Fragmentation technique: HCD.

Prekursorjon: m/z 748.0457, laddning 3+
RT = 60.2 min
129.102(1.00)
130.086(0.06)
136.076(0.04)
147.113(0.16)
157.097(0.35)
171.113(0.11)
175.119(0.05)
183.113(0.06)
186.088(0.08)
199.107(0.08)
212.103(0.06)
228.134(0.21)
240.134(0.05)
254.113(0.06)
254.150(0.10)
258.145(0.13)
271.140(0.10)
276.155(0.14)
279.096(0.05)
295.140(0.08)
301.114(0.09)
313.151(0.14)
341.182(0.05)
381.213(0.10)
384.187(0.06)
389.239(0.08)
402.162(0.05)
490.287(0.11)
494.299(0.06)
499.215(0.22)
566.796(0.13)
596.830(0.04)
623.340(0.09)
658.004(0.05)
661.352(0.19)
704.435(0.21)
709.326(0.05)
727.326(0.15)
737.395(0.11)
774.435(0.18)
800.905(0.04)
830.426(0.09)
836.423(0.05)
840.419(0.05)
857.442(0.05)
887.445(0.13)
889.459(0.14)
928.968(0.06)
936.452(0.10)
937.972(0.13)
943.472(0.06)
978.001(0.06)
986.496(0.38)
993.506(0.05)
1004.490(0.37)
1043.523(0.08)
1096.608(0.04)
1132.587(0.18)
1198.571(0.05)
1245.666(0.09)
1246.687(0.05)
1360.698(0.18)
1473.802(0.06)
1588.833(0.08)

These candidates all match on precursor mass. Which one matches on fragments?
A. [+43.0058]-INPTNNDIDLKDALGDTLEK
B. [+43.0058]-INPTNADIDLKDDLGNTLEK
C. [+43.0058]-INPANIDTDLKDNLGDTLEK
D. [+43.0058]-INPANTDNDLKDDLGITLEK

B = [+43.0058]-INPTNADIDLKDDLGNTLEK.

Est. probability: 0.99
Annotated peaks: 129.10 [a1] | 130.09 [y1-NH3] | 147.11 [y1] | 157.10 [b1] | 171.11 [int(LG)] | 186.09 [int(NA)] | 199.11 [int(PT)] | 212.10 [int(NP)] | 254.11 [b2-NH3] | 258.15 [y2-H2O] | 271.14 [b2] | 276.16 [y2] | 295.14 [int(NPT-H2O)] | 301.11 [int(NAD)] | 313.15 [int(NPT)] | 384.19 [int(PTNA)] | 389.24 [y3] | 402.16 [int(TNAD)] | 490.29 [y4] | 499.22 [int(PTNAD)] | 566.80 [y10 2+] | 623.34 [y11 2+] | 658.00 [y18 3+] | 661.35 [y6] | 737.40 [y13 2+] | 774.44 [y7] | 830.43 [y15 2+] | 887.45 [y16 2+] | 889.46 [y8] | 928.97 [y17-H2O 2+] | 937.97 [y17 2+] | 986.50 [y18 2+] | 1004.49 [y9] | 1043.52 [y19 2+] | 1132.59 [y10] | 1245.67 [y11] | 1360.70 [y12]